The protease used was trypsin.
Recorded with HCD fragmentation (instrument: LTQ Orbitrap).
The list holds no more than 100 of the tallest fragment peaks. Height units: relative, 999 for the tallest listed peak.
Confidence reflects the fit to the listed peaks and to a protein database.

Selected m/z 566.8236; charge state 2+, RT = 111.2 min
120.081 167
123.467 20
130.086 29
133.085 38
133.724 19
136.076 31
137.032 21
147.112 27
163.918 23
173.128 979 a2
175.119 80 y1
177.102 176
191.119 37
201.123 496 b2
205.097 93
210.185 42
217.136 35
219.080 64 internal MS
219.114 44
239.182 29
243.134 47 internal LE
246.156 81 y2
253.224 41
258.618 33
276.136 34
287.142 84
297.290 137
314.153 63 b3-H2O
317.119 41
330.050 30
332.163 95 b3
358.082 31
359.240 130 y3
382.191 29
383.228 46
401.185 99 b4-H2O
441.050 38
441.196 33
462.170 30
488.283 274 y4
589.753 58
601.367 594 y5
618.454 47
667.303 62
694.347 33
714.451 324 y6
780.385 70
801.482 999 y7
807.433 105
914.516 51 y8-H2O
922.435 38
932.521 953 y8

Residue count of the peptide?
Number of residues: 10.

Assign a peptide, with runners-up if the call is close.
- SLMSLLELAR [0.99]

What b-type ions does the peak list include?
b2 and b3.

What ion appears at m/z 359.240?
m/z 359.240 is labelled y3, which refers to the last 3 residues (LAR), charge 1+.